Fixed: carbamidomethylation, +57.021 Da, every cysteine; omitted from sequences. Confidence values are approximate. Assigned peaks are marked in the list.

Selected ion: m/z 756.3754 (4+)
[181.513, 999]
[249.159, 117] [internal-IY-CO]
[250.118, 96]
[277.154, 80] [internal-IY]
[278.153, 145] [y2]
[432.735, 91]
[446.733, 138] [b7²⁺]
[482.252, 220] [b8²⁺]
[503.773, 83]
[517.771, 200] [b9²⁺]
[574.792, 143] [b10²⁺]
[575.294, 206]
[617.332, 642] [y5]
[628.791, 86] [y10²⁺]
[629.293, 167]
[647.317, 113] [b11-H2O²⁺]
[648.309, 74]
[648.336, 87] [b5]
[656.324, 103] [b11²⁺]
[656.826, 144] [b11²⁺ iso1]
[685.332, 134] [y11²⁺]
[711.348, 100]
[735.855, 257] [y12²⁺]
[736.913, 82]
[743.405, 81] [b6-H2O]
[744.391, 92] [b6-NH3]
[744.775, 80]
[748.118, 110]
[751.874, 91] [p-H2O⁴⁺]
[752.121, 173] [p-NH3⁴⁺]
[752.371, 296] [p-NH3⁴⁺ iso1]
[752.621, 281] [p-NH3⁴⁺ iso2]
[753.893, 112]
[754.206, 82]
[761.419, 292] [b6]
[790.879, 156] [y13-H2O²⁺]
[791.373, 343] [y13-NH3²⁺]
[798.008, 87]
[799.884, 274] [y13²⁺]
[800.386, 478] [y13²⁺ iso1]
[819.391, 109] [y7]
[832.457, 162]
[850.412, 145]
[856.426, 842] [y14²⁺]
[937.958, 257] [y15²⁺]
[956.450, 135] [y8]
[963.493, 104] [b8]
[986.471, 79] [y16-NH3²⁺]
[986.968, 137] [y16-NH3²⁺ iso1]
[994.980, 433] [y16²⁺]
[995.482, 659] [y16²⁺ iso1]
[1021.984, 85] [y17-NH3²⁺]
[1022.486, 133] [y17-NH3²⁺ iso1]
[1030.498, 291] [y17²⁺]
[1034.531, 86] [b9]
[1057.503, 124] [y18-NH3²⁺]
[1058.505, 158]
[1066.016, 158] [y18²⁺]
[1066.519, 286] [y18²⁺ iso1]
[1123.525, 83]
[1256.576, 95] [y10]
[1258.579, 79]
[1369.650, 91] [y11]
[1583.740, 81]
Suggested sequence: QKDIYLMAANYLQTLNWHSDPELMK
Confidence: near certain, 99%
Precursor error: -0.1 ppm
Share of listed intensity explained: 75%
Bond coverage: 15 of 24
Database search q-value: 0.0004

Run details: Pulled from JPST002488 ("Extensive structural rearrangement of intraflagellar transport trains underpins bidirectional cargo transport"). Derived from Chlamydomonas reinhardtii. Sample details: strain: CC-4422 (dhc1b-3, mt+); genotype: dhc1b-3 temperature-sensitive dynein-2 heavy chain mutant; material: cilia; treatment: 34 °C for 10 hours, in situ DSSO cross-linking; medium: Tris-acetate-phosphate (TAP); extract: DSSO cross-linked peptides, size exclusion chromatography fraction; fraction: SEC A4. Enzyme used for proteolysis: trypsin. The data come from Orbitrap Eclipse.